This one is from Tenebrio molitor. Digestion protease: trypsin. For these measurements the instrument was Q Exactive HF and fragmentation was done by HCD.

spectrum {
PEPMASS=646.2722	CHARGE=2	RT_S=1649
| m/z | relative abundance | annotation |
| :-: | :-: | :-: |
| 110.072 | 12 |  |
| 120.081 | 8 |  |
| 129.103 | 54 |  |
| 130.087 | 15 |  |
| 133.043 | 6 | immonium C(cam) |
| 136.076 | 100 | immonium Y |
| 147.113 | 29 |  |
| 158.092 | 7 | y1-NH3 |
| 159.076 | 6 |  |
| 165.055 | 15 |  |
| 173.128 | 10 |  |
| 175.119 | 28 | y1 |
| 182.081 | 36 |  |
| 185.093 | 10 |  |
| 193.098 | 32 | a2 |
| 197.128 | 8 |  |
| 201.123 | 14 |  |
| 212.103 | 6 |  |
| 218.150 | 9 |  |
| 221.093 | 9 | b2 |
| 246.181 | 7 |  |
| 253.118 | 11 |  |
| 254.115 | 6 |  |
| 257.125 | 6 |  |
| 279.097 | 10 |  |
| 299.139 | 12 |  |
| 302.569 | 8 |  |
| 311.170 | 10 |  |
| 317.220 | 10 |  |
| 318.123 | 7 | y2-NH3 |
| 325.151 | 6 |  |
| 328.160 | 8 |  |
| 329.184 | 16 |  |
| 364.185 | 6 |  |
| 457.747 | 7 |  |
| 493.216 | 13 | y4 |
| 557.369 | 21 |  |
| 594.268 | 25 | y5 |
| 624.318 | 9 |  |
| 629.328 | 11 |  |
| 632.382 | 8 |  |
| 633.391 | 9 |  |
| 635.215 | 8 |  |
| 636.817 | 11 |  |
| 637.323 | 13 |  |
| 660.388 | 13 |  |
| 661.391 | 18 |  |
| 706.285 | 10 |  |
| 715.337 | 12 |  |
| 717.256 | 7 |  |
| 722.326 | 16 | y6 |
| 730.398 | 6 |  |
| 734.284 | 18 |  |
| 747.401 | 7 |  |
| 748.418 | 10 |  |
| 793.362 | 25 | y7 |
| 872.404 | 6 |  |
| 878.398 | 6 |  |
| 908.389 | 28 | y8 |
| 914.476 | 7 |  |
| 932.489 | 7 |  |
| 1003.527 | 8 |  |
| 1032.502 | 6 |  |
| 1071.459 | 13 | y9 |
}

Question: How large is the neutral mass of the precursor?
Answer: Evaluating 2 × (m/z − 1.00728) gives 1290.530 Da.

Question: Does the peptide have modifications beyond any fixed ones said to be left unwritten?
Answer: Yes, the peptide is modified: carbamidomethylation on C10.

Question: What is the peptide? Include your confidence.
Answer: GYYDAQTGTC(cam)R
Reliability: 99%
Could also be: none found

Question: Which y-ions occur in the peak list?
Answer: y1, y4, y5, y6, y7, y8 and y9.

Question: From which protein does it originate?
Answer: Luciferin 4-monooxygenase (GEV33_008023, A0A8J6HIL4), residues 728 to 738.

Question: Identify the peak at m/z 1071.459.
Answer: That peak, m/z 1071.459, is y9: the last 9 residues (YDAQTGTCR), charge 1+.